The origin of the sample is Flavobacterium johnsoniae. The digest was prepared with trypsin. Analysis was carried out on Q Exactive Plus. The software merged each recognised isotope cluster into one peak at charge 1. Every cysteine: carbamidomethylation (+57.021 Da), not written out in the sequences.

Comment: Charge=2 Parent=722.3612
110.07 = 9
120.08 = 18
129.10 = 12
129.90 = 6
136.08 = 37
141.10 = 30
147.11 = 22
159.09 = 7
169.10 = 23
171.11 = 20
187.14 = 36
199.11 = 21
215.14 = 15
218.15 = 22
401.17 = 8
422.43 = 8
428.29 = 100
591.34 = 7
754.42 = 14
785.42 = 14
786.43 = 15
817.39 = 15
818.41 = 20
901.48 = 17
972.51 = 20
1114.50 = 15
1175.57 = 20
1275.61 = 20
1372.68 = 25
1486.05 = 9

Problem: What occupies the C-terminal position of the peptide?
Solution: Lysine (K)

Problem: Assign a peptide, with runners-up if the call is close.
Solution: APTSDAFYYPLAK (confidence 99%)

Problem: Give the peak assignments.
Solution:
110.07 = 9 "?"
120.08 = 18 "immonium F"
129.10 = 12 "y1-18"
129.90 = 6 "?"
136.08 = 37 "immonium Y"
141.10 = 30 "a2"
147.11 = 22 "y1"
159.09 = 7 "?"
169.10 = 23 "b2"
171.11 = 20 "int. PT-28"
187.14 = 36 "?"
199.11 = 21 "int. PT"
215.14 = 15 "?"
218.15 = 22 "y2"
401.17 = 8 "int. PTSD"
422.43 = 8 "?"
428.29 = 100 "y4"
591.34 = 7 "y5"
754.42 = 14 "y6"
785.42 = 14 "?"
786.43 = 15 "?"
817.39 = 15 "?"
818.41 = 20 "?"
901.48 = 17 "y7"
972.51 = 20 "y8"
1114.50 = 15 "?"
1175.57 = 20 "?"
1275.61 = 20 "y11"
1372.68 = 25 "y12"
1486.05 = 9 "?"

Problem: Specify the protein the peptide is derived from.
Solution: MG2 domain-containing protein (Fjoh_1434, A5FK07), residues 363 to 375.